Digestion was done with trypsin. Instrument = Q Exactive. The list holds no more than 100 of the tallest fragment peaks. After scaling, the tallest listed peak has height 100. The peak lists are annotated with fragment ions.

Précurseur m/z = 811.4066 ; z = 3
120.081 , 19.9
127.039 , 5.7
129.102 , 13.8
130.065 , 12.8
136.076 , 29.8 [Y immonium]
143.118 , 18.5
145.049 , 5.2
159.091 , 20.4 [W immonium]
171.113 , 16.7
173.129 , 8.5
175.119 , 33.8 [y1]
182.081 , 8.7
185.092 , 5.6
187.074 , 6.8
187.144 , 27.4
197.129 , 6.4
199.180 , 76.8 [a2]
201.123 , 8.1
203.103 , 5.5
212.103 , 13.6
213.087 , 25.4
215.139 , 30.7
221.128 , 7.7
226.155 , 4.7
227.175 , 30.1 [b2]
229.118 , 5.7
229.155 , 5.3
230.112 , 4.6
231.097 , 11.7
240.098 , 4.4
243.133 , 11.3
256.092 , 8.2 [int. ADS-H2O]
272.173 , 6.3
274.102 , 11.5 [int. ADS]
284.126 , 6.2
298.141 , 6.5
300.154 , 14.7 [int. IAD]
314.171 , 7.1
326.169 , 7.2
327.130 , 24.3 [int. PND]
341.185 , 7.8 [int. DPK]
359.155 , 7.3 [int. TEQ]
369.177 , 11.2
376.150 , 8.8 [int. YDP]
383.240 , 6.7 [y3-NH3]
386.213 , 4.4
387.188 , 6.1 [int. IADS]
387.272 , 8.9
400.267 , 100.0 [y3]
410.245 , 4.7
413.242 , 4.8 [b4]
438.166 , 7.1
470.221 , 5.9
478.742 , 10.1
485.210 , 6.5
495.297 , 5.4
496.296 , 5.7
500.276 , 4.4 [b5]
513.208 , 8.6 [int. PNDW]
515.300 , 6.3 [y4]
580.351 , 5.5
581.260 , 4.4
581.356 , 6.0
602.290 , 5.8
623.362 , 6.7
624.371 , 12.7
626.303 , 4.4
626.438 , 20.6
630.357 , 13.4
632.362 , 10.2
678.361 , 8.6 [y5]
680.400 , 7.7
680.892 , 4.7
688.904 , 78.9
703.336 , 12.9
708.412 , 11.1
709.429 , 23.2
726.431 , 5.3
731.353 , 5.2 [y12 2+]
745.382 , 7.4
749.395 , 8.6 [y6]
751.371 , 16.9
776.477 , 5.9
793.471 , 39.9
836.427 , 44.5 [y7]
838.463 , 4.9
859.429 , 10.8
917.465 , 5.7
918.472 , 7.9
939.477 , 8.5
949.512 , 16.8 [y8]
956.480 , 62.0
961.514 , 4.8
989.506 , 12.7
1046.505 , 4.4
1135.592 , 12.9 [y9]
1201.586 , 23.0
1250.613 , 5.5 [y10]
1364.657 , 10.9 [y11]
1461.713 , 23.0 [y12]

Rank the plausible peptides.
LIADSITEQPNDWISAYDPKR
Reliability: 99%

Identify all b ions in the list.
b2, b4 and b5.

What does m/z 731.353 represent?
At m/z 731.353 the ion is y12 2+, which denotes the last 12 residues (PNDWISAYDPKR), charge 2+.